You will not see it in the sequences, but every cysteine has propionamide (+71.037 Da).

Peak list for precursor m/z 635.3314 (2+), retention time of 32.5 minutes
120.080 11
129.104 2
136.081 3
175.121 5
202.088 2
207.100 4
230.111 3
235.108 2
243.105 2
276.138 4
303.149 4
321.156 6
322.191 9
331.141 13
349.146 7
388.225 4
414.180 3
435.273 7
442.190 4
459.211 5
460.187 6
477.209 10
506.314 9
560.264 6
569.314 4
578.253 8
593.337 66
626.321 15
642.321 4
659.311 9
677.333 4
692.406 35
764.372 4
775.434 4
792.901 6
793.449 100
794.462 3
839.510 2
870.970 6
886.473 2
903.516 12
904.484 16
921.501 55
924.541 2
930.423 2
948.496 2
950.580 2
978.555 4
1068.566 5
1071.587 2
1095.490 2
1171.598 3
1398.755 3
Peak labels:
175.12	y1 +R
322.19	y2 +F
435.27	y3 +L
506.31	y4 +A
593.34	y5 +S
692.41	y6 +V
793.45	y7 +T
921.50	y8 +Q
1068.57	y9 +F
349.15	b4
477.21	b5 +Q
578.25	b6 +T
677.33	b7 +V
764.37	b8 +S
948.50	b10 +AL
775.43	y7-H2O
388.23	y7-H2O^2
903.52	y8-H2O
904.48	y8-NH3
569.31	y10-H2O^2
331.14	b4-H2O
460.19	b5-NH3
659.31	b7-H2O
321.16	a4
626.32	parent-H2O^2
235.11	internal-SF
120.08	imm. F
Sequence: GGSFQTVSALFR [confident]
Modified residues: none; Molecular formula: C57H88N16O17; Intensity explained: 84%; Bond coverage: 9 of 11; Measured neutral mass: 1268.648 Da

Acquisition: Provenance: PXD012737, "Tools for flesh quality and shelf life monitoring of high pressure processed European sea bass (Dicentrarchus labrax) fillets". Source organism: Dicentrarchus labrax. Conditions of this sample: run type: pooled QC. enzyme=trypsin. Tandem mass spectra were obtained on TripleTOF 5600.